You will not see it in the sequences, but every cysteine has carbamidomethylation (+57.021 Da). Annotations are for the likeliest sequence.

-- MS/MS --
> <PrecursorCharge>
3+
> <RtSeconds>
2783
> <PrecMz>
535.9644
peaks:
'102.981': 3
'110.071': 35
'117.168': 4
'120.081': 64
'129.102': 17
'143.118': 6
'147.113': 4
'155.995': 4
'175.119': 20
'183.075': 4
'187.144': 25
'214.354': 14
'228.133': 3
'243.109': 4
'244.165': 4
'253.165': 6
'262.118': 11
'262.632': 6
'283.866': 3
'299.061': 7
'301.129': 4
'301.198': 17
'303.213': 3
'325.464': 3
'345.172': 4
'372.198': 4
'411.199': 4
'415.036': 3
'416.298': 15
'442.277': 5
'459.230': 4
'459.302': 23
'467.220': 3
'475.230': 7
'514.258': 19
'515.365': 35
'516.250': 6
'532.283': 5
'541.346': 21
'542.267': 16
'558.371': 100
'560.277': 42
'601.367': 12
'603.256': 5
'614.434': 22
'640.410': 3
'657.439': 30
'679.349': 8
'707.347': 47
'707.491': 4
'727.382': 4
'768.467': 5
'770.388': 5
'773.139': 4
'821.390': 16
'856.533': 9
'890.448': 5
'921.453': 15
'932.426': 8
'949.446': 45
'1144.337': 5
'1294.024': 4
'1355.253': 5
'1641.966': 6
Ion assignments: 175.12 = y1; 459.30 = y3; 558.37 = y4; 657.44 = y5; 372.20 = b3; 459.23 = b4; 560.28 = b5; 707.35 = b6; 821.39 = b7; 411.20 = b7^2; 949.45 = b8; 475.23 = b8^2; 442.28 = y3-NH3; 541.35 = y4-NH3; 640.41 = y5-NH3; 768.47 = y6-NH3; 542.27 = b5-H2O; 345.17 = b6-H2O^2; 932.43 = b8-NH3; 516.25 = b9-NH3^2; 532.28 = a5; 679.35 = a6; 921.45 = a8; 228.13 = int QV; 243.11 = int NQ; 262.12 = int FN; 120.08 = Imm-F
Match: RTNSTFNQVVLK(carb)R, probability 85%; something unlisted, probability 15%
Modified residues: carbamylation on K12 | Elemental formula: C68H116N24O21 | Calculated mass: 1604.8747 Da | Matched intensity: 61% | Bonds covered: 9 of 12 | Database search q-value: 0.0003 | Organism: Mus musculus | Observed mass: 1604.871 Da | Residues the ladder does not order: R1-N3, L11-K12

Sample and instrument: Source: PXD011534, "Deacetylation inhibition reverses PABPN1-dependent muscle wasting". The sample analysed here came from Mus musculus. Sample conditions: genotype: PABPN1 knockdown (shRNA); extract: acetyl-lysine peptide enrichment. Enzyme used for proteolysis: trypsin. Instrument of acquisition: Q Exactive.